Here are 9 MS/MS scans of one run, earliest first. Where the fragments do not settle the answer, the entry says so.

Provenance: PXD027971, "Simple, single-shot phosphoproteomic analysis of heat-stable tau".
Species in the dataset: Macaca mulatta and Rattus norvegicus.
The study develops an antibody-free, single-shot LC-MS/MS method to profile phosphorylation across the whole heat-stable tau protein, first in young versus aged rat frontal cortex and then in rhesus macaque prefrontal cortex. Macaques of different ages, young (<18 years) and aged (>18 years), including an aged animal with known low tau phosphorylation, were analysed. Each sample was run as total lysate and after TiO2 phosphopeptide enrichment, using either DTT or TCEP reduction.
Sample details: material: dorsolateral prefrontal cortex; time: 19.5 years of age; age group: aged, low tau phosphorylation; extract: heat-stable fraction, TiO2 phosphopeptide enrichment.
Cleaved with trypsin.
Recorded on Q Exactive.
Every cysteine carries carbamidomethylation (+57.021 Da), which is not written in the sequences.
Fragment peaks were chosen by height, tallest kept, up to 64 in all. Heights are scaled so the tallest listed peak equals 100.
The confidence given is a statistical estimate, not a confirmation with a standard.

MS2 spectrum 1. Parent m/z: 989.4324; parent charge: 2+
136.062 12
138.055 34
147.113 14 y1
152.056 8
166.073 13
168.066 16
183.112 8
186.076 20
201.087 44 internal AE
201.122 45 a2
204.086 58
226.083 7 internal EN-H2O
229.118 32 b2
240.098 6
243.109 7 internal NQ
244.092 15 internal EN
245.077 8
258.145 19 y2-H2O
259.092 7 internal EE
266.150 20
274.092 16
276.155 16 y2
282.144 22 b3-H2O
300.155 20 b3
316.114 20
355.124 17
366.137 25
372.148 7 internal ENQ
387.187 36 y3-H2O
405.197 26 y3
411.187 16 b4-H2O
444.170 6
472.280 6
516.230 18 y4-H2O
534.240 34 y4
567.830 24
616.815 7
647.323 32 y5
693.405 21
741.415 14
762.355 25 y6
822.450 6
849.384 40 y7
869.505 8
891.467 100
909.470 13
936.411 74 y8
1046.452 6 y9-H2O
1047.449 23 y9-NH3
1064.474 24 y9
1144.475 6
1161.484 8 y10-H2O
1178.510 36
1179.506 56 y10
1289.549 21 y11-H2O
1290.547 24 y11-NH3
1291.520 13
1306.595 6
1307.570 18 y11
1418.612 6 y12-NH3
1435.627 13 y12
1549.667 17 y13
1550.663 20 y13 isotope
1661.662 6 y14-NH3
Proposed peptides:
  EVAENQQN(+0.98)QSSDLEEEK, 0.65
  EVAENQQ(+0.98)NQSSDLEEEK, 0.25
  EVAENQ(+0.98)QNQSSDLEEEK, 0.10
The doubt is over which residue is modified.
Observed mass: 1976.850 Da

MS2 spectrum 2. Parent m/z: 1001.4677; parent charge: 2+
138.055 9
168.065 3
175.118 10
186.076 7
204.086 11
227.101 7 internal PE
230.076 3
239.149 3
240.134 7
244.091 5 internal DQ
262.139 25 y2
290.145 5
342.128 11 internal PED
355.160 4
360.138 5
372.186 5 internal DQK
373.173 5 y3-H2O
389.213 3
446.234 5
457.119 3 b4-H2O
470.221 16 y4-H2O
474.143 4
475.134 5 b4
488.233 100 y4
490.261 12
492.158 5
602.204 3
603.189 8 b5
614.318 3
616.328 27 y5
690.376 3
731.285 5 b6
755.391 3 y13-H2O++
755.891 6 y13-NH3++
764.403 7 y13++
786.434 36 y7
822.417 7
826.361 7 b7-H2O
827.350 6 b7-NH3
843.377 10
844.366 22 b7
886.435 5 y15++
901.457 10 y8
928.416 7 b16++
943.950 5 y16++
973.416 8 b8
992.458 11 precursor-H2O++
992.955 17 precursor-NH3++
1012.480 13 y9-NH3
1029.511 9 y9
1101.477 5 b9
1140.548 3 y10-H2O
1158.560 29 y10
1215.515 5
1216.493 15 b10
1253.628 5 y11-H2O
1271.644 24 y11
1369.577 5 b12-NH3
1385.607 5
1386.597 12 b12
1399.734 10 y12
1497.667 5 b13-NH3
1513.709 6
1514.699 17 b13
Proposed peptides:
  N(+0.98)DEDQKIEQDGIKPEDK, 0.98
Precursor mass error: +1.7 ppm
Observed mass: 2000.921 Da

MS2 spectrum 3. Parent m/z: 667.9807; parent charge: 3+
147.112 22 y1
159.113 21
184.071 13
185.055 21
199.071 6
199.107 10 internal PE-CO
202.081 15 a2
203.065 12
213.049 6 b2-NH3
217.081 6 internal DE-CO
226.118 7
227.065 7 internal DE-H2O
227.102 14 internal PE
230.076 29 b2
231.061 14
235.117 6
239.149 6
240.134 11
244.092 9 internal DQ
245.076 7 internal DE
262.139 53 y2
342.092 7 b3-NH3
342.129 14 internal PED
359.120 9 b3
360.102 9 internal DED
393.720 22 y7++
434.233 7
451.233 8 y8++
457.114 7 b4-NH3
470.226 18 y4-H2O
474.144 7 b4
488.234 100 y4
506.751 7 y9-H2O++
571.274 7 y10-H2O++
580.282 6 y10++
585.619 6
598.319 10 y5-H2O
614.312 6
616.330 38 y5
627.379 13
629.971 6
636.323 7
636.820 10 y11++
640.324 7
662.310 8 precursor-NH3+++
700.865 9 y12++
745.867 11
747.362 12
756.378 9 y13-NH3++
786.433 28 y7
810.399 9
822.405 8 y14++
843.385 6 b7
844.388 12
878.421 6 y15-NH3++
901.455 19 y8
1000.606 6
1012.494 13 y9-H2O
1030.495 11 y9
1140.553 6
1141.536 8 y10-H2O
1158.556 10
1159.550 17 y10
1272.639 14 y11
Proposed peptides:
  NDEDQKIEQ(+0.98)DGIKPEDK, 0.99
Precursor mass error: +1.4 ppm
Observed mass: 2000.920 Da

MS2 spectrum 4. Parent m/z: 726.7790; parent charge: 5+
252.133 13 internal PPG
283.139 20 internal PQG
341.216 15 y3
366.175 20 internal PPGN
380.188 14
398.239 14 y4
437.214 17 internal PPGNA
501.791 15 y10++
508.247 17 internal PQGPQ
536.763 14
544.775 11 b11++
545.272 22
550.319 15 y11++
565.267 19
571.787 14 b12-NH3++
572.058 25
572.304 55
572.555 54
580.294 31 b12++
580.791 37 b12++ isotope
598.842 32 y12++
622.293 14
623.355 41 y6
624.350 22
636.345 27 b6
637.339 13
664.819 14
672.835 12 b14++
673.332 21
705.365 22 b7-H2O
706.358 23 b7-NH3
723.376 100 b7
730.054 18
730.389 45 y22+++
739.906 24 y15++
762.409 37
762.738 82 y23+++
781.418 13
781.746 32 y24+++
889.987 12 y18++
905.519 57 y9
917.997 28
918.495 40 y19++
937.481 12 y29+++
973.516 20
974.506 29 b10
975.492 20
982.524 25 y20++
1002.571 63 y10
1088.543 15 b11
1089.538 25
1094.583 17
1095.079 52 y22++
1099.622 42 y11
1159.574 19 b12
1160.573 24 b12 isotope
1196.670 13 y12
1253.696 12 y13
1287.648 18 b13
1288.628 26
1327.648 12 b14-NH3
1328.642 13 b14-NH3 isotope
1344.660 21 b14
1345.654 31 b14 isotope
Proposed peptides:
  KPQGPQSPPGNAQGPPQQGGN(+0.98)KPQGPPPPGKPQGPPK, 0.60
  KPQGPQSPPGNAQGPPQQGGNKPQGPPPPGKPQGPPK as its M+1 isotope, 0.15
  KPQGPQSPPGNAQGPPQQ(+0.98)GGNKPQGPPPPGKPQGPPK, 0.10
Source protein: Uncharacterized protein (LOC695018, A0A5F8A3D5)
Protein's organism: Macaca mulatta
Observed mass: 3628.859 Da

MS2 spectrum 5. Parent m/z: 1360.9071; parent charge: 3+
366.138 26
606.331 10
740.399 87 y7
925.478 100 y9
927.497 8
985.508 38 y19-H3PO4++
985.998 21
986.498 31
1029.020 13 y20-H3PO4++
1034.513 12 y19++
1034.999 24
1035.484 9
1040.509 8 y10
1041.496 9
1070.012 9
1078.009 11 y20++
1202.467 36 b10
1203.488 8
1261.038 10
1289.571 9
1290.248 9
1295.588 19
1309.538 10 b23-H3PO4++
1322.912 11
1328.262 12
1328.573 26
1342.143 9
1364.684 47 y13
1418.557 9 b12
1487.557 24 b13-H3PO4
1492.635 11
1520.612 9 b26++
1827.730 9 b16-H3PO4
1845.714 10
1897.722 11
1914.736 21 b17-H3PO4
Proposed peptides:
  EEVDEDRDVDESS(+79.97)PQDSPPSRVS(+79.97)PVQDGQPPQTAAR as its M+1 isotope, 0.55
  EEVDEDRDVDESSPQDS(+79.97)PPSRVS(+79.97)PVQDGQPPQTAAR as its M+1 isotope, 0.15
  EEVDEDRDVDESS(+79.97)PQDSPPS(+79.97)RVSPVQDGQPPQTAAR as its M+1 isotope, 0.10
The doubt is over which residue is modified.
Observed mass: 4079.699 Da (M+1 peak)

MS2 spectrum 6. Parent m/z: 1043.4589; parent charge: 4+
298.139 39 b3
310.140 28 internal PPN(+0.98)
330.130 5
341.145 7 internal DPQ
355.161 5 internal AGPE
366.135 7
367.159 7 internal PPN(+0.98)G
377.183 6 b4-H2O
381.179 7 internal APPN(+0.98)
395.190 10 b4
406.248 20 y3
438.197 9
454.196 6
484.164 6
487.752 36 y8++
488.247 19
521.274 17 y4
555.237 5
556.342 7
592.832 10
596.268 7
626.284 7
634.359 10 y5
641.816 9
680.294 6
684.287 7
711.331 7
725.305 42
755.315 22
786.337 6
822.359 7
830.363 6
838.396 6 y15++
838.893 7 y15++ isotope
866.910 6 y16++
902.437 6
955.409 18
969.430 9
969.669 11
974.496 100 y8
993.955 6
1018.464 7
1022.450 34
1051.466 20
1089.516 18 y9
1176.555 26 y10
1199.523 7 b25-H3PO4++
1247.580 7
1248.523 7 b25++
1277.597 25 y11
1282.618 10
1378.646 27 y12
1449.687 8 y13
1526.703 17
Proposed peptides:
  EPAPPN(+0.98)GS(+79.97)AAEPPAEAGSREENQAGPEATTSDPQDLDMKK, 0.75
Observed mass: 4169.806 Da

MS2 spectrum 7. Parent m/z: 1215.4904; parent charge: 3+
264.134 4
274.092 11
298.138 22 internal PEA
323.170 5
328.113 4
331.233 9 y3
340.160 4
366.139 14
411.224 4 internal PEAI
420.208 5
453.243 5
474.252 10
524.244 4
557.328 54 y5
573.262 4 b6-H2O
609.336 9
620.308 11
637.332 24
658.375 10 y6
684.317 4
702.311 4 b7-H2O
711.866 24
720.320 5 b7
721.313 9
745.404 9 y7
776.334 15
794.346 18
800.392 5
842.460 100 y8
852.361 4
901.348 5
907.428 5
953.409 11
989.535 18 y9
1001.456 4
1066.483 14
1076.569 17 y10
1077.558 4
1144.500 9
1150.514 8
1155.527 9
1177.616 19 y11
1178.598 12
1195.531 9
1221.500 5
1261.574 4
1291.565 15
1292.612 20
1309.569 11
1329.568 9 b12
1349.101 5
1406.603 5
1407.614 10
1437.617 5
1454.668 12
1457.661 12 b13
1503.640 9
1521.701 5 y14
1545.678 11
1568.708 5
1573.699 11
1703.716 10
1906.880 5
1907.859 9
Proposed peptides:
  GFADSLEQTNHEKDS(+79.97)ESS(+79.97)NDDTSFPSTPEAIK as its M+1 isotope, 0.30
  GFADSLEQTNHEKDSES(+79.97)S(+79.97)NDDTSFPSTPEAIK as its M+1 isotope, 0.25
  GFADSLEQTNHEKDS(+79.97)ES(+79.97)SNDDTSFPSTPEAIK as its M+1 isotope, 0.25
The doubt is over which residue is modified.
Observed mass: 3643.449 Da (M+1 peak)

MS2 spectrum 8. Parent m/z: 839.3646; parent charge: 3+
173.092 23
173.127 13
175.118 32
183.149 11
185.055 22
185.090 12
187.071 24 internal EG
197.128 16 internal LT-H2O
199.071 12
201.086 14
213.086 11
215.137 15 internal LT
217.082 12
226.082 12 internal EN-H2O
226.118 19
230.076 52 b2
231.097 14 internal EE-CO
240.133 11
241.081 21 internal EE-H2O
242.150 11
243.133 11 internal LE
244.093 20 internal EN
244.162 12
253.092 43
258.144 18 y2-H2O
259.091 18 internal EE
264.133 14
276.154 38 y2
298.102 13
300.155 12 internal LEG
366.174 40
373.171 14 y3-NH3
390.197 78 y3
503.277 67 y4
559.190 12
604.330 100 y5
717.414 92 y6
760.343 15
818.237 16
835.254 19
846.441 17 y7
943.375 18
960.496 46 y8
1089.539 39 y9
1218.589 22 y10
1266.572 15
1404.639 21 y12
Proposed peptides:
  DNM(+15.99)DDNFLEGEEENELTLNEK as its M+2 isotope, 0.90
  DNM(+15.99)DDN(+0.98)FLEGEEENELTLNEK as its M+1 isotope, 0.10
The 1 Da shift has two readings: isotope or deamidation.
Observed mass: 2515.072 Da (M+2 peak)

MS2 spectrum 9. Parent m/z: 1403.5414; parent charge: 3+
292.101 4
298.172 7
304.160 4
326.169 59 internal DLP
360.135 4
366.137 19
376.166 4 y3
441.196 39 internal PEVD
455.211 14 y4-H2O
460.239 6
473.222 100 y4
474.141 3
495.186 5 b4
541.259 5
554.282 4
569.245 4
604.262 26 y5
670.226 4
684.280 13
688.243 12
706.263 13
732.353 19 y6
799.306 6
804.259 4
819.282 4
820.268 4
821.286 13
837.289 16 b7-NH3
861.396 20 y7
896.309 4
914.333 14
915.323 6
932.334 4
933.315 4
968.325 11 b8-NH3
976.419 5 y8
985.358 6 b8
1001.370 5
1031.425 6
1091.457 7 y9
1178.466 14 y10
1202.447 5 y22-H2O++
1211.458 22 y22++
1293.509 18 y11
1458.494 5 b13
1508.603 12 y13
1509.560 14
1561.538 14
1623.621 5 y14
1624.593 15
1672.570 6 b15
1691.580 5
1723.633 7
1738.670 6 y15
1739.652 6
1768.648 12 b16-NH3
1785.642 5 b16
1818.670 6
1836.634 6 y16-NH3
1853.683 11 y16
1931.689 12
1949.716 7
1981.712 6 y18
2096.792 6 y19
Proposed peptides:
  FSEMMNNMGGDEDVDLPEVDGADDDSQDSDDEKMPDLE as its M+2 isotope, 0.99
Source protein: Prostaglandin E synthase 3 (PTGES3, A0A1D5QBR2)
Protein's organism: Macaca mulatta
Observed mass: 4207.602 Da (M+2 peak)